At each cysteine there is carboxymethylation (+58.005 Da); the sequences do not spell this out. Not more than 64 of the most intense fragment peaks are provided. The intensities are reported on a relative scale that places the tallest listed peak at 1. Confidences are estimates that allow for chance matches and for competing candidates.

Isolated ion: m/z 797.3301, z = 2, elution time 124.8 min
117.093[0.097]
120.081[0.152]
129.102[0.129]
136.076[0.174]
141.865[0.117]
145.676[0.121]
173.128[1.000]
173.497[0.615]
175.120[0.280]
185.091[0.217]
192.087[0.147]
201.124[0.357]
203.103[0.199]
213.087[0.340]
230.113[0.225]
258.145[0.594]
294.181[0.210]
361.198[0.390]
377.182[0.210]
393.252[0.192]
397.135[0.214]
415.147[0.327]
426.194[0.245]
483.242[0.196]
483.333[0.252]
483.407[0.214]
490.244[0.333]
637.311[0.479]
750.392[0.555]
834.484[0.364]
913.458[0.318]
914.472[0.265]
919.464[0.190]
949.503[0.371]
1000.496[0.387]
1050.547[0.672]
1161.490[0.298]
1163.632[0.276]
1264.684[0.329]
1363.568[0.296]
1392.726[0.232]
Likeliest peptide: ETSDCSYLFEWR, 0.99
Formula: C70H96N16O25S; Monoisotopic mass: 1592.6453 Da; Mass error: +0.2 ppm; Protein: Cation-independent mannose-6-phosphate receptor (IGF2R, P11717); Position in protein: 1345-1356
Assigned peaks: 120.081 [imm. F]; 136.076 [imm. Y]; 175.120 [y1]; 203.103 [a2]; 213.087 [b2-H2O]; 361.198 [y2]; 415.147 [b4-H2O]; 490.244 [y3]; 637.311 [y4]; 750.392 [y5]; 913.458 [y6]; 1000.496 [y7]; 1161.490 [y8]; 1363.568 [y10]
Probably mixed in: SIGATLTDVQDVVFK, charge 2, m/z 796.93; its peaks: 201.124 [b2]; 258.145 [b3]; 294.181 [y2]; 393.252 [y3]; 949.503 [y8]; 1050.547 [y9]; 1163.632 [y10]; 1264.684 [y11]

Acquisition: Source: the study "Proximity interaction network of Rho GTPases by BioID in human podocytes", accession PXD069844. Biological source: Homo sapiens. Recorded for this sample: material: immortalized podocytes, streptavidin pulldown. Digest: trypsin. The instrument in this experiment was Orbitrap Fusion.